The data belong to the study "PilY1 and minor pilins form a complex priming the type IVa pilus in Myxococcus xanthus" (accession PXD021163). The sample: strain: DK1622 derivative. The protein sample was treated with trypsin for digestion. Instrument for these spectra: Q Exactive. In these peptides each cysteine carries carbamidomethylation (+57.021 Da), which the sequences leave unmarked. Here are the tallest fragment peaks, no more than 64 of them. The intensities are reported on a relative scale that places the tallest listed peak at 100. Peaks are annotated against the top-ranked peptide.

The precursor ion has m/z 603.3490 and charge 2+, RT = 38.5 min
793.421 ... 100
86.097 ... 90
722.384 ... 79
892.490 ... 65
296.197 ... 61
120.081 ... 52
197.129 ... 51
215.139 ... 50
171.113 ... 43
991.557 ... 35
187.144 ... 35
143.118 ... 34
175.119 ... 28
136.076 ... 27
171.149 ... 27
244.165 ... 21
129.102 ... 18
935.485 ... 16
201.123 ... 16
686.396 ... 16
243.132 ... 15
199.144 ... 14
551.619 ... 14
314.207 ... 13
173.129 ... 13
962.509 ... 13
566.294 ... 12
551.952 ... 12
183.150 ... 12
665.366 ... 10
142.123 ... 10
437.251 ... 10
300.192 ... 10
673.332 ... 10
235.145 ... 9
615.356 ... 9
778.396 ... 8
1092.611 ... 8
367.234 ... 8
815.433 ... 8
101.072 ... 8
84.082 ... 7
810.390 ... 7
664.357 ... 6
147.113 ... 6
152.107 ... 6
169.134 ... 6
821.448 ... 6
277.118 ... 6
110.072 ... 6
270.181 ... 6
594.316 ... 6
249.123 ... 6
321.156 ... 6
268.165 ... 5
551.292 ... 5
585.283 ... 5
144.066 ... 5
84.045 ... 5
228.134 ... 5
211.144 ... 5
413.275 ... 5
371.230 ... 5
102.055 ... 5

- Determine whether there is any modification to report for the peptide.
  None.

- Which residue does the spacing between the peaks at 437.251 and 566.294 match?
  The interval measures 129.043 and matches glutamate (E), residue mass 129.043.

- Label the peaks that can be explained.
  175.119: y1, 437.251: y3, 566.294: y4, 665.366: y5, 722.384: y6, 793.421: y7, 892.490: y8, 991.557: y9, 1092.611: y10, 215.139: b2, 314.207: b3, 413.275: b4, 321.156: y2-NH3, 197.129: b2-H2O, 296.197: b3-H2O, 187.144: a2, 143.118: VA-CO internal, 171.113: VA internal, 171.149: VV-CO internal, 173.129: TV-CO internal, 199.144: VV internal, 201.123: TV internal, 228.134: VAG internal, 270.181: VVA internal, 300.192: TVV internal, 371.230: TVVA internal, 84.045: imm E-H2O, 86.097: imm L/I, 102.055: imm E, 136.076: imm Y

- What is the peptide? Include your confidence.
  {"LTVVAGVEVYR": 0.99}

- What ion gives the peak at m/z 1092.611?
  Peak m/z 1092.611 -> y10: the last 10 residues (TVVAGVEVYR), charge 1+.

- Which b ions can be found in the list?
  b2, b3 and b4.

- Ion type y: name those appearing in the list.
  y1, y3, y4, y5, y6, y7, y8, y9 and y10.

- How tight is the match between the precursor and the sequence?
  By calculation the m/z is 603.3481, which means an error of +1.6 ppm.